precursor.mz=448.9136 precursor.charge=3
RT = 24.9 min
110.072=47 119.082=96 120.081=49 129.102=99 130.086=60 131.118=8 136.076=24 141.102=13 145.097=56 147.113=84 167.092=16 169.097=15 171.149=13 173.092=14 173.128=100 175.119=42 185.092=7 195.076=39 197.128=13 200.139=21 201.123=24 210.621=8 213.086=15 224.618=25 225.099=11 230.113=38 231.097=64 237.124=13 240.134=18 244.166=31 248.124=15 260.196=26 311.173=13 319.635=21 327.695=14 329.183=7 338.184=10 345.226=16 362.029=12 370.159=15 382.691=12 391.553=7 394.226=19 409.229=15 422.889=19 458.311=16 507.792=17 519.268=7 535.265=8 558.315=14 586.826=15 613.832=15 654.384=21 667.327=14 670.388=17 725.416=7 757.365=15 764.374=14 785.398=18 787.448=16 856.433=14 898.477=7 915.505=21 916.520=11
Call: TQTVQAH[+57.0215]YVLK
P(correct): 0.70
Measured neutral mass: 1343.719 Da
Ion assignments: 110.072 is immonium H, 129.102 is y1-H2O, 130.086 is y1-NH3, 136.076 is immonium Y, 147.113 is y1, 213.086 is b2-NH3, 230.113 is b2, 260.196 is y2, 311.173 is int QTV-H2O, 329.183 is int QTV, 394.226 is y6 2+, 507.792 is y8 2+, 558.315 is y9 2+, 613.832 is y10-NH3 2+, 787.448 is y6, 898.477 is y7-NH3, 915.505 is y7

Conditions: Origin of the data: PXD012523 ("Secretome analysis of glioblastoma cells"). The specimen is from Homo sapiens. The study asks which proteins glioblastoma cells secrete under hypoxia in a PERK-dependent way. Conditioned serum-free media from LN308 cells were collected after 72 h under hypoxia or normoxia, with or without the PERK inhibitor GSK2606414, and analysed by label-free shotgun proteomics. Experimental condition: strain: LN308 glioblastoma cell line; material: conditioned medium (secretome); medium: serum-free DMEM; extract: ethanol-precipitated proteins, tryptic digest. The peptides result from digestion with trypsin. Tandem mass spectra were obtained on Q Exactive by means of HCD fragmentation.